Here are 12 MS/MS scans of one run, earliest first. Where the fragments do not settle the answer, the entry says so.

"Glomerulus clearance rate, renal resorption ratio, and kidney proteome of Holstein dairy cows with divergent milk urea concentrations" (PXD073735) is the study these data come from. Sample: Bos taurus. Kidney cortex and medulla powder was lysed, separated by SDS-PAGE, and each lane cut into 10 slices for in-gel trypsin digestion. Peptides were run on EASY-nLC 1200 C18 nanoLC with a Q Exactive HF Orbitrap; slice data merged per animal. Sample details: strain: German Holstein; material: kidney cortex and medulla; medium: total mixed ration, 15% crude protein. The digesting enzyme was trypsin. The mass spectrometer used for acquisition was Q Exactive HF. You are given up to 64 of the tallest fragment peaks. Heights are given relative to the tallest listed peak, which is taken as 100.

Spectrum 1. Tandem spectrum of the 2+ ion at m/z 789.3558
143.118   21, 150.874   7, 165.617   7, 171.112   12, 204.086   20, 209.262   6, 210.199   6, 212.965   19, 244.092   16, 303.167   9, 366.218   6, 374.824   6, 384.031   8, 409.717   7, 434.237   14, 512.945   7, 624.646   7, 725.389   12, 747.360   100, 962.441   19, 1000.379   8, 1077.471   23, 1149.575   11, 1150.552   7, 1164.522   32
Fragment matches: 143.118 [a2], 171.112 [b2], 244.092 [internal DQ], 434.237 [y4], 747.360 [y7], 962.441 [y9], 1077.471 [y10], 1164.522 [y11]
Top candidate: AVDQSDSQPSEASTR [0.90]
Monoisotopic mass: 1576.6965 Da | Backbone bonds with an ion: 6 of 14 | Cleavage: one end was not made by the enzyme

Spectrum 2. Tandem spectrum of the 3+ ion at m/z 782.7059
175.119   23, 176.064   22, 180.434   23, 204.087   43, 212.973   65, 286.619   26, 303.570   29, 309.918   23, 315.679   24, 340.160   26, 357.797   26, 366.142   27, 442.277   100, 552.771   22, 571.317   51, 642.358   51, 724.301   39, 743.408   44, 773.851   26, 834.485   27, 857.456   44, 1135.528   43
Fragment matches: 175.119 [y1], 340.160 [internal PQN], 442.277 [y4], 571.317 [y5], 642.358 [y6], 724.301 [b7-NH3], 743.408 [y7], 857.456 [y8], 1135.528 [y10]
Top candidate: GNTPQNEPSVSVDYNTAEPAVR selected as M+1 [0.85]
Monoisotopic mass: 2344.0931 Da | Backbone bonds with an ion: 7 of 21

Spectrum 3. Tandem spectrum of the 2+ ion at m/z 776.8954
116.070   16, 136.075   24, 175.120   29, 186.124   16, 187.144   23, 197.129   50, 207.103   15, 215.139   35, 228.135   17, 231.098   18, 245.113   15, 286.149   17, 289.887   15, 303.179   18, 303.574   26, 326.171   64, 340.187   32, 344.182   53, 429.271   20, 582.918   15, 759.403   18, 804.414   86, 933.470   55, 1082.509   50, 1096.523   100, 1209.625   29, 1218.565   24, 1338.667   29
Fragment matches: 136.075 [imm. Y], 175.120 [y1], 187.144 [a2], 197.129 [b2-H2O], 215.139 [b2], 231.098 [internal TE], 286.149 [y2-NH3], 303.179 [y2], 326.171 [b3-H2O], 344.182 [b3], 804.414 [y7], 933.470 [y8], 1096.523 [y9], 1209.625 [y10], 1338.667 [y11]
Top candidate: ITEIYEGTSE(+14.02)IQR [0.80]

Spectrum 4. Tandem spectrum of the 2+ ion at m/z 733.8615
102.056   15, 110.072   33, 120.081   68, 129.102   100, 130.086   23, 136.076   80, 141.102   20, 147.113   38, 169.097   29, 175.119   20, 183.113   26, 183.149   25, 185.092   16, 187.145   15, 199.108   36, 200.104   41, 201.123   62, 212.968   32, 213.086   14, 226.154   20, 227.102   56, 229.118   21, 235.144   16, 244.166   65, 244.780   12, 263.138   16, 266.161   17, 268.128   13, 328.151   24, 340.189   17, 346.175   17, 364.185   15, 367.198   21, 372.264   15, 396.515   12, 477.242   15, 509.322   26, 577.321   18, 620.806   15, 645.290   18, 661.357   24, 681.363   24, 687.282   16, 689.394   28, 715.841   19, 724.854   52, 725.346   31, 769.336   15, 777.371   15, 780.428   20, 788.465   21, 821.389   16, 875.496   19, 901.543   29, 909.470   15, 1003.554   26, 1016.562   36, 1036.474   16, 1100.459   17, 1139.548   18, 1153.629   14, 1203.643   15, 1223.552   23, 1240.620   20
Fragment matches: 102.056 [imm. E], 110.072 [imm. H], 129.102 [y1-H2O], 130.086 [y1-NH3], 147.113 [y1], 199.108 [a2], 226.154 [y2-H2O], 227.102 [b2], 244.166 [y2], 328.151 [b3], 372.264 [y3], 509.322 [y4], 620.806 [y11++], 681.363 [y6], 687.282 [b6], 724.854 [parent-H2O++], 725.346 [parent-NH3++], 780.428 [y7], 909.470 [y8], 1139.548 [y10], 1223.552 [b11], 1240.620 [y11]
Top candidate: PETTEEVGDHKPK [0.99]
Monoisotopic mass: 1465.7049 Da | Backbone bonds with an ion: 9 of 12 | Cleavage: one end was not made by the enzyme

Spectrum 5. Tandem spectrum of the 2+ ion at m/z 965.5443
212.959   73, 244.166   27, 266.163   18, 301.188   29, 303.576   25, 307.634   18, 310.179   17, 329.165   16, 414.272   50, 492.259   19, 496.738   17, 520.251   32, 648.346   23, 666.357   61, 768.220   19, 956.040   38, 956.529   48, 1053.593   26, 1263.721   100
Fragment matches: 244.166 [y2], 266.163 [internal HK], 301.188 [y3], 414.272 [y4], 520.251 [b5-H2O], 648.346 [b6-H2O], 666.357 [b6], 956.040 [parent-H2O++], 1053.593 [y11], 1263.721 [y13]
Top candidate: ELGTHKPLPGITVGDIGPK selected as M+1 [0.90]
Monoisotopic mass: 1928.0731 Da | Backbone bonds with an ion: 5 of 18

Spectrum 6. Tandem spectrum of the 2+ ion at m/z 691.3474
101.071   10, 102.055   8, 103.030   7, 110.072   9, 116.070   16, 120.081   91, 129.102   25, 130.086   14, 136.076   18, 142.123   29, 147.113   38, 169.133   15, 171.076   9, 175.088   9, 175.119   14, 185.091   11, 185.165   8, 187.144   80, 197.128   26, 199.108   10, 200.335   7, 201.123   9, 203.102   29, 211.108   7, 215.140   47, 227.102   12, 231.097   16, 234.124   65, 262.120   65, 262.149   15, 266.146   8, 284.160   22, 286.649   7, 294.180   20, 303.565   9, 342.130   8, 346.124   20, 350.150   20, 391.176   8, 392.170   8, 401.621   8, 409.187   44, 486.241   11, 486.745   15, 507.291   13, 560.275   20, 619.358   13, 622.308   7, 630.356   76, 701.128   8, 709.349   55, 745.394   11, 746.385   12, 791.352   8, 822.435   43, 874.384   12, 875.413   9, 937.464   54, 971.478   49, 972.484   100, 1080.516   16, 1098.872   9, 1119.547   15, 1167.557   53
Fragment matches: 120.081 [imm. F], 129.102 [y1-H2O], 130.086 [y1-NH3], 147.113 [y1], 187.144 [a2], 197.128 [b2-H2O], 215.140 [b2], 284.160 [b3-H2O], 294.180 [y2], 346.124 [internal SE(+14.02)D], 507.291 [y4], 622.308 [y5], 709.349 [y6], 822.435 [y7], 875.413 [b8], 937.464 [y8], 1080.516 [y9], 1167.557 [y10]
Top candidate: LTSE(+14.02)DLSDNVFK [0.90]
Monoisotopic mass: 1380.6773 Da | Backbone bonds with an ion: 9 of 11

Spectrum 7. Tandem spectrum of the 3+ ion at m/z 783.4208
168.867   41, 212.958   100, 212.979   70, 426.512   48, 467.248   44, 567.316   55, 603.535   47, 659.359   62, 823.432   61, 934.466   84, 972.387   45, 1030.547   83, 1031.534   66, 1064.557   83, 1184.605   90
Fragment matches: 467.248 [y8-H2O++], 567.316 [y5], 659.359 [y12++], 823.432 [y7], 934.466 [y8-NH3], 1030.547 [b10], 1064.557 [y9], 1184.605 [b12]
Top candidate: KLLSDTVASDPGVLQQQFATTK selected as M+1 [0.60]

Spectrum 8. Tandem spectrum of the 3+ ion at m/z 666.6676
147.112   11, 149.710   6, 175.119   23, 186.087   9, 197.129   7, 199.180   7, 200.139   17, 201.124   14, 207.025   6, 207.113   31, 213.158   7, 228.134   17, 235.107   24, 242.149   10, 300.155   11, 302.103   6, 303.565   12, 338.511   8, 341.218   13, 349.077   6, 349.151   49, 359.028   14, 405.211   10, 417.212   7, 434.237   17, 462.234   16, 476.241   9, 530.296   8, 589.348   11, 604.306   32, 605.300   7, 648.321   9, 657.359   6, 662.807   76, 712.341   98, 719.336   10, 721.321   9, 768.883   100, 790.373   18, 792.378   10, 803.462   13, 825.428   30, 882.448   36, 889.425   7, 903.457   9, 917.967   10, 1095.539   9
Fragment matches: none
Top candidate: no reliable match

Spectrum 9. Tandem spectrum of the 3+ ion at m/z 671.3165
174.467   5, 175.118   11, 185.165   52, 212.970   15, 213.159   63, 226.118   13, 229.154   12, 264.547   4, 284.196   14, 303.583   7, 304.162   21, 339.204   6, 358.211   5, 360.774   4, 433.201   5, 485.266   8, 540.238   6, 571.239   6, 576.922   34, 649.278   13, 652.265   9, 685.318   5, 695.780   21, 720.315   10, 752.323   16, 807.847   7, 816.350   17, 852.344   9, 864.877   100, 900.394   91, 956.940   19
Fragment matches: 175.118 [y1], 185.165 [a2], 213.159 [b2], 226.118 [internal PQ], 284.196 [b3], 304.162 [y2], 339.204 [internal PQI], 433.201 [y3], 576.922 [y15+++], 649.278 [y5], 652.265 [y11++], 695.780 [y12++], 720.315 [y6], 752.323 [y13++], 816.350 [y14++], 864.877 [y15++], 900.394 [y16++], 956.940 [y17++]
Top candidate: VLAPQISFGPEMASEEER and a sodium ion in place of a proton (+21.982 Da), position not fixed by the fragments [0.90]

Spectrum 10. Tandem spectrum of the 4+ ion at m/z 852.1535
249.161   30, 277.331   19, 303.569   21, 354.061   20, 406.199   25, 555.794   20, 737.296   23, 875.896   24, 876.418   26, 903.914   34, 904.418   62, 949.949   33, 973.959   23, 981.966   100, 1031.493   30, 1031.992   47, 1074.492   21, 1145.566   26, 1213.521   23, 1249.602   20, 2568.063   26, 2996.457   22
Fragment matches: 903.914 [y16++], 904.418 [y16++ iso1], 981.966 [y18++], 1031.493 [y19++], 1031.992 [y19++ iso1], 1213.521 [b15-NH3], 1249.602 [b28++]
Top candidate: GGWGSGNLGAGMAGGLVGVGGIQGEKETM(+15.99)QDLNDR selected as M+1 [0.40]; or GGWGSGNLGAGMAGGLVGVGGIQGEKETM(+15.99)QDLN(+0.98)DR [0.05]

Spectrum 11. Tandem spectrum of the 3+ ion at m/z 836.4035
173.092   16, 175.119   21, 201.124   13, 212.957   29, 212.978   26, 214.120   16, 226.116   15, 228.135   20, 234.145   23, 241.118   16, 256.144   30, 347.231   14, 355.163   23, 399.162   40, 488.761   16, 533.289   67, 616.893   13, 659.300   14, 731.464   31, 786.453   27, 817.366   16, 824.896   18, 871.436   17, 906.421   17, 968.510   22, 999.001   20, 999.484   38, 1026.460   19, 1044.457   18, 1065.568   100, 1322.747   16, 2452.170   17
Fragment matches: 175.119 [y1], 228.135 [b2], 399.162 [internal PWD], 533.289 [y9++], 968.510 [y8], 1026.460 [b9-H2O], 1044.457 [b9], 1065.568 [y9]
Top candidate: LNPQN(+0.98)SELM(+15.99)PWDPPYYSGLIR [0.60]; or LNPQ(+0.98)NSELM(+15.99)PWDPPYYSGLIR [0.15]; or LNPQNSELM(+15.99)PWDPPYYSGLIR selected as M+1 [0.05]
The extra dalton could be deamidation or an isotope peak.

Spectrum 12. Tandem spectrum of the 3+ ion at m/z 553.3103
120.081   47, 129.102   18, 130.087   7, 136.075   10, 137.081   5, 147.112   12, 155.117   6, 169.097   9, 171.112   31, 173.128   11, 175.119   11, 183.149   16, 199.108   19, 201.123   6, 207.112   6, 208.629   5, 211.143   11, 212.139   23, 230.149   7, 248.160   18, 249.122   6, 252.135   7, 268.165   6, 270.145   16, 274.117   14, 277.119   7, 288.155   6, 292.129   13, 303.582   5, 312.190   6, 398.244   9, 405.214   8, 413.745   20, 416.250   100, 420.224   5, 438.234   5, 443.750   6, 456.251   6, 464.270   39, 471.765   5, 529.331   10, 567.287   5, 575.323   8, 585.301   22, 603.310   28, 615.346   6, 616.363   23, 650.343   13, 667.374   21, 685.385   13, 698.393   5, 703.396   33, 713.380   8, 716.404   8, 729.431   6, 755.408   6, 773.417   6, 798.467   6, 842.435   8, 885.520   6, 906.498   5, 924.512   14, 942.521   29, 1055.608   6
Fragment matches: 120.081 [imm. F], 129.102 [y1-H2O], 130.087 [y1-NH3], 147.112 [y1], 169.097 [internal PA], 171.112 [a2], 173.128 [internal SL-CO], 183.149 [internal PI-CO], 199.108 [b2], 201.123 [internal SL], 208.629 [y4++], 211.143 [internal PI], 230.149 [y2-H2O], 248.160 [y2], 252.135 [internal SLS(-18.01)-H2O], 268.165 [internal PIG], 270.145 [internal SLS(-18.01)], 274.117 [internal GSF-H2O], 292.129 [internal GSF], 312.190 [b3], 398.244 [y4-H2O], 405.214 [internal IGSF], 416.250 [y4], 438.234 [b5-H2O], 456.251 [b5], 471.765 [y10++], 529.331 [y5], 585.301 [b6-H2O], 603.310 [b6], 615.346 [internal PIGSFL], 616.363 [y6], 667.374 [y7-H2O], 685.385 [y7], 698.393 [b7-H2O], 716.404 [b7], 755.408 [b8-H2O], 773.417 [b8], 798.467 [y8], 842.435 [b9-H2O], 924.512 [y10-H2O], 942.521 [y10], 1055.608 [y11]
Top candidate: TPIGSFLGSLS(-18.01)SLPATK [0.75]; or TPIGSFLGS(-18.01)LSSLPATK [0.10]
These differ only in where the modification sits.